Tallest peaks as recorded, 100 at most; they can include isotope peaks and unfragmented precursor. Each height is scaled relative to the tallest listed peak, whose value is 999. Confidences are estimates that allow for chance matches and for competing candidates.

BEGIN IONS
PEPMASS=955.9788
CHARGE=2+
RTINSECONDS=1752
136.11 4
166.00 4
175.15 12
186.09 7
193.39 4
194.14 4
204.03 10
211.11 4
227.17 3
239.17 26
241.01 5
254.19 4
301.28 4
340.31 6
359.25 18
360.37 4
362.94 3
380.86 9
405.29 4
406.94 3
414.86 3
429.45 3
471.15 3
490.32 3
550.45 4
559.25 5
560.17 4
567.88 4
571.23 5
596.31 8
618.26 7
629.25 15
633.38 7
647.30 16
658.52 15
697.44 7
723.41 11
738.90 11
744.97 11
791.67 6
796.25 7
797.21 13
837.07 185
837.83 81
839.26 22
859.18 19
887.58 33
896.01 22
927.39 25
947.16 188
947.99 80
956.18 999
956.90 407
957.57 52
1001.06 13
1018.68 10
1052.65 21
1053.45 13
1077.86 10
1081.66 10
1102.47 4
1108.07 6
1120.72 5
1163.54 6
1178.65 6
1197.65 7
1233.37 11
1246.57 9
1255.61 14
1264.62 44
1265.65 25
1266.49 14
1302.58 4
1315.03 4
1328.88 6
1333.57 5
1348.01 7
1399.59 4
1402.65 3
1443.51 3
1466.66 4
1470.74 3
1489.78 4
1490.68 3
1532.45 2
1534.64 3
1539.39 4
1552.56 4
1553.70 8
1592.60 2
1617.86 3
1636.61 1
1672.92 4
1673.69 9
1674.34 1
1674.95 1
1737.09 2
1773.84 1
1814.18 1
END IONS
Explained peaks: y1 = 175.15, b2 = 239.17, y3 = 359.25, y3 13C = 360.37, b4-H2O = 405.29, b6-H2O = 629.25, b6 = 647.30, y6-H2O = 697.44, y13²⁺ = 744.97, y15²⁺ = 837.07, b8 = 859.18, y16²⁺ = 887.58, precursor-H2O²⁺ = 947.16, y9 = 1052.65, b11-H2O = 1178.65, y11-H2O = 1246.57, y11 = 1264.62, y11 13C = 1265.65, y15 = 1672.92
Possible peptides:
- HTPSSHPDHSLLQDALR	strong, 90%
Mods: none; Elemental formula: C81H127N27O27; Monoisotopic mass: 1909.9395 Da; Matched intensity: 24%; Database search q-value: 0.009; From protein: Breakpoint cluster region protein (Bcr, Q6PAJ1); Residues: 662-678; Neutral mass: 1909.943 Da

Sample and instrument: Sample origin: Mus musculus. Conditions of this sample: strain: Swiss; material: brain synaptic membrane fraction; time: postnatal day 15. Enzymatic digestion was performed using trypsin. Instrument: Orbitrap Fusion; fragmentation: HCD. Fragment m/z values are accurate only to about 0.5.